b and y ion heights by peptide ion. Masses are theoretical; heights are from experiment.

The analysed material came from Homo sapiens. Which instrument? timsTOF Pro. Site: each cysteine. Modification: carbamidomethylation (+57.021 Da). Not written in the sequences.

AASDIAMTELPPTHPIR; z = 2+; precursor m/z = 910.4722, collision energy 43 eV
mz: 345.140, int: 29 b4;
mz: 385.256, int: 17 y3;
mz: 458.225, int: 13 b5;
mz: 522.315, int: 7 y4;
mz: 529.262, int: 13 b6;
mz: 623.362, int: 10 y5;
mz: 660.302, int: 16 b7;
mz: 720.415, int: 7 y6;
mz: 761.350, int: 10 b8;
mz: 817.468, int: 100 y7;
mz: 890.392, int: 8 b9;
mz: 930.552, int: 26 y8;
mz: 1003.477, int: 15 b10;
mz: 1059.595, int: 14 y9;
mz: 1100.529, int: 8 b11;
mz: 1160.642, int: 13 y10;
mz: 1291.683, int: 7 y11;
mz: 1362.720, int: 3 y12;
mz: 1475.804, int: 4 y13

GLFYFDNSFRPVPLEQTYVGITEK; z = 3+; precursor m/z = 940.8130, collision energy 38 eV
mz: 318.181, int: 94 b3;
mz: 377.203, int: 67 y3;
mz: 481.245, int: 35 b4;
mz: 490.287, int: 51 y4;
mz: 547.309, int: 61 y5;
mz: 624.296, int: 46 b10++;
mz: 628.313, int: 57 b5;
mz: 646.377, int: 54 y6;
mz: 672.822, int: 73 b11++;
mz: 689.367, int: 68 y12++;
mz: 722.356, int: 100 b12++;
mz: 809.440, int: 29 y7;
mz: 857.383, int: 20 b7;
mz: 865.478, int: 39 y15++;
mz: 910.488, int: 67 y8;
mz: 939.012, int: 54 y16++;
mz: 944.415, int: 56 b8;
mz: 955.975, int: 32 b16++;
mz: 982.528, int: 92 y17++;
mz: 1006.499, int: 64 b17++;
mz: 1038.547, int: 22 y9;
mz: 1039.549, int: 66 y18++;
mz: 1097.063, int: 64 y19++;
mz: 1167.589, int: 39 y10;
mz: 1170.597, int: 54 y20++;
mz: 1222.618, int: 53 b21++;
mz: 1247.584, int: 30 b10;
mz: 1252.129, int: 42 y21++;
mz: 1280.673, int: 39 y11;
mz: 1325.663, int: 47 y22++;
mz: 1377.726, int: 6 y12;
mz: 1443.706, int: 81 b12;
mz: 1573.847, int: 28 y14

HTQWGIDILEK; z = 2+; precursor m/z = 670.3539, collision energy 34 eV
mz: 367.172, int: 22 b3;
mz: 389.239, int: 58 y3;
mz: 553.252, int: 89 b4;
mz: 610.273, int: 28 b5;
mz: 617.350, int: 79 y5;
mz: 723.357, int: 69 b6;
mz: 730.435, int: 25 y6;
mz: 787.456, int: 58 y7;
mz: 838.384, int: 100 b7;
mz: 951.468, int: 7 b8;
mz: 973.535, int: 52 y8;
mz: 1064.552, int: 9 b9;
mz: 1101.594, int: 51 y9;
mz: 1202.642, int: 18 y10

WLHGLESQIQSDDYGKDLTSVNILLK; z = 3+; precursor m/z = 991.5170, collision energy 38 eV
mz: 437.230, int: 91 b3;
mz: 736.378, int: 84 b6;
mz: 786.508, int: 100 y7;
mz: 1043.497, int: 50 b18++;
mz: 1064.552, int: 67 b9;
mz: 1119.087, int: 96 y20++;
mz: 1183.608, int: 41 y21++;
mz: 1192.611, int: 62 b10;
mz: 1240.150, int: 45 y22++;
mz: 1337.190, int: 17 y24++

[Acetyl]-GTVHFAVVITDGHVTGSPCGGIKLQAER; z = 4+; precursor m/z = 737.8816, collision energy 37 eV
mz: 375.199, int: 41 y3;
mz: 658.343, int: 10 y12++;
mz: 737.378, int: 44 y14++;
mz: 941.465, int: 77 y18++;
mz: 1048.531, int: 45 y20++;
mz: 1098.066, int: 100 y21++

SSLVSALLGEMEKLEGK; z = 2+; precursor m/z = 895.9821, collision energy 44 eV
mz: 288.155, int: 80 b3;
mz: 387.224, int: 100 b4;
mz: 446.261, int: 85 y4;
mz: 474.256, int: 43 b5;
mz: 545.293, int: 56 b6;
mz: 658.377, int: 50 b7;
mz: 703.398, int: 57 y6;
mz: 771.461, int: 40 b8;
mz: 834.439, int: 54 y7;
mz: 963.482, int: 77 y8;
mz: 1020.503, int: 50 y9;
mz: 1133.587, int: 35 y10;
mz: 1317.708, int: 43 y12;
mz: 1404.740, int: 82 y13

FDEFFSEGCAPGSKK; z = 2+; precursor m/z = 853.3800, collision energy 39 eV
mz: 275.208, int: 73 y2;
mz: 392.145, int: 92 b3;
mz: 516.314, int: 77 y5;
mz: 539.214, int: 44 b4;
mz: 587.351, int: 83 y6;
mz: 747.382, int: 51 y7;
mz: 804.403, int: 64 y8;
mz: 902.357, int: 47 b7;
mz: 933.446, int: 31 y9;
mz: 959.378, int: 100 b8;
mz: 1020.478, int: 32 y10;
mz: 1167.546, int: 25 y11

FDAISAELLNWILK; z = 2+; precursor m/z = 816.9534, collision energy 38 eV
mz: 263.103, int: 46 b2;
mz: 334.140, int: 78 b3;
mz: 373.281, int: 77 y3;
mz: 447.224, int: 33 b4;
mz: 534.256, int: 34 b5;
mz: 559.360, int: 50 y4;
mz: 673.403, int: 35 y5;
mz: 734.336, int: 35 b7;
mz: 786.487, int: 34 y6;
mz: 847.420, int: 52 b8;
mz: 899.571, int: 47 y7;
mz: 960.504, int: 31 b9;
mz: 1028.614, int: 26 y8;
mz: 1074.547, int: 56 b10;
mz: 1099.651, int: 36 y9;
mz: 1186.683, int: 100 y10;
mz: 1299.767, int: 36 y11